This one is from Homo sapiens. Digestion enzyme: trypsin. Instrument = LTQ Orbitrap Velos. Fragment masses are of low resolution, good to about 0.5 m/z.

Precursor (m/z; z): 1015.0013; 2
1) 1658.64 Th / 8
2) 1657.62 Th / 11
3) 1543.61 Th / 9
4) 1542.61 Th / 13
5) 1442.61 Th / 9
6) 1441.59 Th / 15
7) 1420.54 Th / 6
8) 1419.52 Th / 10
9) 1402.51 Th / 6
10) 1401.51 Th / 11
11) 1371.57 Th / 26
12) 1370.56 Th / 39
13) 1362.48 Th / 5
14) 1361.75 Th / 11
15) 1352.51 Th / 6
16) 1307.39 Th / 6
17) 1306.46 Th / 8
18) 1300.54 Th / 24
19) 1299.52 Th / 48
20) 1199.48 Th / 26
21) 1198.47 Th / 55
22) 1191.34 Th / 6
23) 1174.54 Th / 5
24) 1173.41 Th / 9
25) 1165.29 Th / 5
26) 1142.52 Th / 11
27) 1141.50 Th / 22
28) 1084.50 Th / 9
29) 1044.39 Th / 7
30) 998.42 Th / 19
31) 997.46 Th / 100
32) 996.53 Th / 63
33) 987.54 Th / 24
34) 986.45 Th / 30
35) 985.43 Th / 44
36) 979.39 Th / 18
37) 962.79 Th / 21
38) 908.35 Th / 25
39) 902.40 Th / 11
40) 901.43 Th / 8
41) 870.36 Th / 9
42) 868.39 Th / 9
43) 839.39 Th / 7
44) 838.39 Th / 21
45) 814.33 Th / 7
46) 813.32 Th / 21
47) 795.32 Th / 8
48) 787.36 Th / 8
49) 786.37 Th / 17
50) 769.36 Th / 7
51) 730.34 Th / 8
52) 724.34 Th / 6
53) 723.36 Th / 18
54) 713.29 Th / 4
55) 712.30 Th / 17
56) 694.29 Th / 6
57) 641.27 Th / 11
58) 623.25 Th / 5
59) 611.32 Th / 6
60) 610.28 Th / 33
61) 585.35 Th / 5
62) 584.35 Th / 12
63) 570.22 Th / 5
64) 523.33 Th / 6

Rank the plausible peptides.
  GTGGVDTAATGGVFDISNLDR[+6.0201], probability 99%

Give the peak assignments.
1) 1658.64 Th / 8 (y16 isotope)
2) 1657.62 Th / 11 (y16)
3) 1543.61 Th / 9 (y15 isotope)
4) 1542.61 Th / 13 (y15)
5) 1442.61 Th / 9 (y14 isotope)
6) 1441.59 Th / 15 (y14)
7) 1420.54 Th / 6 (b16 isotope)
8) 1419.52 Th / 10 (b16)
9) 1402.51 Th / 6 (b16-H2O isotope)
10) 1401.51 Th / 11 (b16-H2O)
11) 1371.57 Th / 26 (y13 isotope)
12) 1370.56 Th / 39 (y13)
13) 1362.48 Th / 5 (?)
14) 1361.75 Th / 11 (?)
15) 1352.51 Th / 6 (y13-H2O)
16) 1307.39 Th / 6 (b15 isotope)
17) 1306.46 Th / 8 (b15)
18) 1300.54 Th / 24 (y12 isotope)
19) 1299.52 Th / 48 (y12)
20) 1199.48 Th / 26 (y11 isotope)
21) 1198.47 Th / 55 (y11)
22) 1191.34 Th / 6 (b14)
23) 1174.54 Th / 5 (b14-H2O isotope)
24) 1173.41 Th / 9 (b14-H2O)
25) 1165.29 Th / 5 (?)
26) 1142.52 Th / 11 (y10 isotope)
27) 1141.50 Th / 22 (y10)
28) 1084.50 Th / 9 (y9)
29) 1044.39 Th / 7 (b13)
30) 998.42 Th / 19 (?)
31) 997.46 Th / 100 (?)
32) 996.53 Th / 63 (?)
33) 987.54 Th / 24 (?)
34) 986.45 Th / 30 (y8 isotope)
35) 985.43 Th / 44 (y8)
36) 979.39 Th / 18 (?)
37) 962.79 Th / 21 (?)
38) 908.35 Th / 25 (?)
39) 902.40 Th / 11 (?)
40) 901.43 Th / 8 (?)
41) 870.36 Th / 9 (?)
42) 868.39 Th / 9 (?)
43) 839.39 Th / 7 (y7 isotope)
44) 838.39 Th / 21 (y7)
45) 814.33 Th / 7 (b10-H2O isotope)
46) 813.32 Th / 21 (b10-H2O)
47) 795.32 Th / 8 (?)
48) 787.36 Th / 8 (?)
49) 786.37 Th / 17 (?)
50) 769.36 Th / 7 (?)
51) 730.34 Th / 8 (b9)
52) 724.34 Th / 6 (y6 isotope)
53) 723.36 Th / 18 (y6)
54) 713.29 Th / 4 (?)
55) 712.30 Th / 17 (b9-H2O or y14-H2O^2)
56) 694.29 Th / 6 (?)
57) 641.27 Th / 11 (b8-H2O or y12-H2O^2)
58) 623.25 Th / 5 (?)
59) 611.32 Th / 6 (y5 isotope)
60) 610.28 Th / 33 (y5)
61) 585.35 Th / 5 (?)
62) 584.35 Th / 12 (?)
63) 570.22 Th / 5 (b7-H2O)
64) 523.33 Th / 6 (y4)

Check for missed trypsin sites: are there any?
Missed sites: 0.